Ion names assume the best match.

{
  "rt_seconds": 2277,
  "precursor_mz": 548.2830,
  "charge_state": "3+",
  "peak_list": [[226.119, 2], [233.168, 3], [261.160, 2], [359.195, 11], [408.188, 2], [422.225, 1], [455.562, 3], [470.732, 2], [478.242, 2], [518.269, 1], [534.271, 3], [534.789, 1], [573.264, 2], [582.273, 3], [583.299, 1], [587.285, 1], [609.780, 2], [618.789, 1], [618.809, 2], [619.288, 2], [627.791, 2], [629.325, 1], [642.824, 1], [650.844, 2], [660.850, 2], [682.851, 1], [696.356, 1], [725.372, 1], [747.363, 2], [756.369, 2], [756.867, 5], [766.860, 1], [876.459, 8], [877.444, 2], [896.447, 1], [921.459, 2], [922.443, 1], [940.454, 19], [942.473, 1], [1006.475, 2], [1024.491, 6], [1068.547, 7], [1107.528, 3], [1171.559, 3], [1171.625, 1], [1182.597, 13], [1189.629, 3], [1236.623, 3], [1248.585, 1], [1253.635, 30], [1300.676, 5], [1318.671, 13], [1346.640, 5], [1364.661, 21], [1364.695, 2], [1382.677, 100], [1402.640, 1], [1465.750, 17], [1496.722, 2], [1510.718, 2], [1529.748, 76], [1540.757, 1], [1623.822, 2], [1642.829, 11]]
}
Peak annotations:
- y12, 1382.677
- y13, 1529.748
- y11, 1253.635
- b12-NH3, 1364.661
- y8, 940.454
- y13-CH4SO, 1465.750
- y10, 1182.597
- y12-CH4SO, 1318.671
- y3, 359.195
- prec, 1642.829
- y8-CH4SO, 876.459
- y9, 1068.547
- y13-NH3++, 756.867
- internal-PM(ox)LSH, 582.273
- a2, 233.168
- y11-CH4SO, 1189.629
- y13-H2O++, 756.369
- y4-H2O, 478.242
- y11-NH3++, 618.809
- b13, 1496.722
- b2, 261.160
- y8++, 470.732
- y8-H2O, 922.443
- b11++, 642.824
Sequence: IFEANKPM(ox)LSHPDK, 99%
PTMs: oxidation on M8
Molecular formula: C73H115N19O22S
Calculated monoisotopic mass: 1641.8185 Da
Precursor mass error: +5.3 ppm
Matched intensity: 81%
Residues the ladder does not order: P7-H11, P12-D13

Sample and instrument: Digestion was done with trypsin. Measured on timsTOF HT.